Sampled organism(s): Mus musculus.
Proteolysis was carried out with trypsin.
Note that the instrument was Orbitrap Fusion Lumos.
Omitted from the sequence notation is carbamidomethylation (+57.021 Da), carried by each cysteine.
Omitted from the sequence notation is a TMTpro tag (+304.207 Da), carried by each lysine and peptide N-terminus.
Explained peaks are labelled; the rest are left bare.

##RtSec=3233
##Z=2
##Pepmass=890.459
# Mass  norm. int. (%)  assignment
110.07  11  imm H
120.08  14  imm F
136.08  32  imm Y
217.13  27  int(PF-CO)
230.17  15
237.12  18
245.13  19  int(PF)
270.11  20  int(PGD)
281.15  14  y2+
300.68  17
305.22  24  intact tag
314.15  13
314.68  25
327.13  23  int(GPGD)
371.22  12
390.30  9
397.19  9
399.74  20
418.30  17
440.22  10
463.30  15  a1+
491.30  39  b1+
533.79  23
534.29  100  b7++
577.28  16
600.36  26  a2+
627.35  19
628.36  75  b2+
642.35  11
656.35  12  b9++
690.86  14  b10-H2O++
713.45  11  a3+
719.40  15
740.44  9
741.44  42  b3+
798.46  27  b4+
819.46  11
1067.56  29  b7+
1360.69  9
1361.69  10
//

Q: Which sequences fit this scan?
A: WHLGPGDPFSTYV
Estimated probability: 99%
Alternatives: none found

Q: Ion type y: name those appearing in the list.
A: y2.